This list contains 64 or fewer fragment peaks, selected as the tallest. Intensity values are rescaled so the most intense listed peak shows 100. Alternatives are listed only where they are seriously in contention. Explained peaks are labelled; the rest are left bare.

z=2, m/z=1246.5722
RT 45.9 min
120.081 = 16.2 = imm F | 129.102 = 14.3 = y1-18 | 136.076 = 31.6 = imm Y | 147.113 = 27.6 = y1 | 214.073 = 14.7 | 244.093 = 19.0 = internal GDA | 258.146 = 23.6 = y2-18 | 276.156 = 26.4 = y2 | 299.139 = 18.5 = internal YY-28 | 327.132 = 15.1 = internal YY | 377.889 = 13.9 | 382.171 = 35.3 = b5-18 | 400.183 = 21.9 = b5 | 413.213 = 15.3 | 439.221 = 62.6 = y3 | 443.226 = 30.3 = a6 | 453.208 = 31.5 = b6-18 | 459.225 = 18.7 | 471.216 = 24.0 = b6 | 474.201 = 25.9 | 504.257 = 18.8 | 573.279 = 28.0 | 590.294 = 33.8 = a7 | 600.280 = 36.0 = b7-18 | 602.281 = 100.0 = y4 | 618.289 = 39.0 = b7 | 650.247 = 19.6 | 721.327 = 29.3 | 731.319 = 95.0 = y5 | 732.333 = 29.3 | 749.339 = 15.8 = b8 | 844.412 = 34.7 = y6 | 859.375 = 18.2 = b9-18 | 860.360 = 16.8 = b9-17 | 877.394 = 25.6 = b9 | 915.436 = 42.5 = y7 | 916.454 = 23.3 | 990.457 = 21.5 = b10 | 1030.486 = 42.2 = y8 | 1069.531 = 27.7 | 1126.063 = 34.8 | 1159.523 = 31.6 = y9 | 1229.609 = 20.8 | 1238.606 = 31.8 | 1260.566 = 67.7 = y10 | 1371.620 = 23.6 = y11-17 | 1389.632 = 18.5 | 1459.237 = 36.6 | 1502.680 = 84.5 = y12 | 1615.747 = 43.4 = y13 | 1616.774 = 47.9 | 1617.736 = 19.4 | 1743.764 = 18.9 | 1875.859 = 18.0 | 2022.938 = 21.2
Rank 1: GGIGDAFMQLNQTEDALEYYEK, confident
PTMs: none
Formula: C109H162N26O39S
Precursor error: +3.4 ppm
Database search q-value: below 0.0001
From protein: Tetratricopeptide TPR_2 repeat-containing protein (Celly_0260, F0RH57)
Position in protein: 173-194
Precursor neutral mass: 2491.130 Da

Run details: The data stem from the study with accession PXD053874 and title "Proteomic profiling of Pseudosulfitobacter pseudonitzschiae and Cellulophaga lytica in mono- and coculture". The study covers Cellulophaga lytica and Pseudosulfitobacter pseudonitzschiae. The study examines how coculture on agar affects the proteomes of the marine bacteria Pseudosulfitobacter pseudonitzschiae SW and Cellulophaga lytica PlyA2, which interact through microbial hitchhiking. Monocultures of each strain and cocultures were grown on rich marine agar, with four biological replicate plates per condition, and analysed by label-free shotgun proteomics. Sample details: material: cells from agar colonies; medium: RMAR agar (1.2% agar). Cleavage enzyme: trypsin. How were the spectra acquired? On Orbitrap Exploris 480, using HCD.